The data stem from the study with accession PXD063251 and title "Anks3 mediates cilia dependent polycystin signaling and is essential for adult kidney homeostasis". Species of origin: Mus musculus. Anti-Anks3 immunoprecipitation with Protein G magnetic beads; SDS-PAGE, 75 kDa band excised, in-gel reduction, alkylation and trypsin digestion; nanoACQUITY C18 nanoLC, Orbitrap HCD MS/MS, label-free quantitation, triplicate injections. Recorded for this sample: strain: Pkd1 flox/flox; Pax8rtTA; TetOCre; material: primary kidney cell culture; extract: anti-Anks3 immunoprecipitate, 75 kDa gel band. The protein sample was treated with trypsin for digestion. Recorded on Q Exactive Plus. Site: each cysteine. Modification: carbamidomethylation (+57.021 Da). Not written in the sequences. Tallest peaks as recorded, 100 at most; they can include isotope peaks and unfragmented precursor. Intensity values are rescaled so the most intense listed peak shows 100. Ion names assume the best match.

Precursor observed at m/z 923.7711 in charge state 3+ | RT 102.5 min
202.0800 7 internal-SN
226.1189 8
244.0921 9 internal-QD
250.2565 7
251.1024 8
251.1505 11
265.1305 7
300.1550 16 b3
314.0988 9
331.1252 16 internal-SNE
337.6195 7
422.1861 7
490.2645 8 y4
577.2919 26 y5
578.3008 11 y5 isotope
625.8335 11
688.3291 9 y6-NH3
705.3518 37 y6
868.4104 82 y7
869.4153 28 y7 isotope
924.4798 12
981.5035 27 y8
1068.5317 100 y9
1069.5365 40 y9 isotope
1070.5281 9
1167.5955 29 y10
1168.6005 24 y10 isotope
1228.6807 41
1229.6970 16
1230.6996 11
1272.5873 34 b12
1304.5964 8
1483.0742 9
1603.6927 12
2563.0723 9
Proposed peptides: {"ALDYVQDHSSGVSNEVSIYQSSIDR": "high"}
Mods: none
Chemical formula: C117H181N33O45
Calculated monoisotopic mass: 2768.2889 Da
Matched intensity: 72%
Backbone bonds with an ion: 9 of 24
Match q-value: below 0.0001
Precursor neutral mass: 2768.291 Da
Residues whose order the peaks leave open: A1-D3, Y4-V12, S13-E15, S22-R25